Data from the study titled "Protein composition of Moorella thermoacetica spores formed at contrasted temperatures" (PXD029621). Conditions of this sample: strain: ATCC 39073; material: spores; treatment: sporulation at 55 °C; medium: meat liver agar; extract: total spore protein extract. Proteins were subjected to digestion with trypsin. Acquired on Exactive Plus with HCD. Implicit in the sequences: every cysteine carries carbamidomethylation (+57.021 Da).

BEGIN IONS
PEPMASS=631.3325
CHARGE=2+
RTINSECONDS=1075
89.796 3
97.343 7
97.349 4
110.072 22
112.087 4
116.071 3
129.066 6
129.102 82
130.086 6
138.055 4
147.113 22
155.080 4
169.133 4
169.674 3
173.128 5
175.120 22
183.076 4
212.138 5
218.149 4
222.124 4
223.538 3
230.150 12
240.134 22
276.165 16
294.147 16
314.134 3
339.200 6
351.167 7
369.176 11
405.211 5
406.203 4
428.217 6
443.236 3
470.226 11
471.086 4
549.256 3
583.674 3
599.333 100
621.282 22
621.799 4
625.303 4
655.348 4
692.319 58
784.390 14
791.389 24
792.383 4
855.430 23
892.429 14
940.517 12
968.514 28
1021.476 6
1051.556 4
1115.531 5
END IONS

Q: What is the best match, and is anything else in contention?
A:
  VRQAAEEALM(ox)K (confidence 99%)

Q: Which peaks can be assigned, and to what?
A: y1+ +K (147.113) | y2+ +M(ox) (294.147) | b6+ (655.348) | b7+ +E (784.390) | b8+ +A (855.430) | b8++ (428.217) | b9+ +L (968.514) | b10+ +M(ox) (1115.531) | y1-H2O+ (129.102) | y1-NH3+ (130.086) | y2-CH4SO+ (230.150) | a9+ (940.517) | precursor-CH4SO++ (599.333) | immonium R-NH3 (112.087)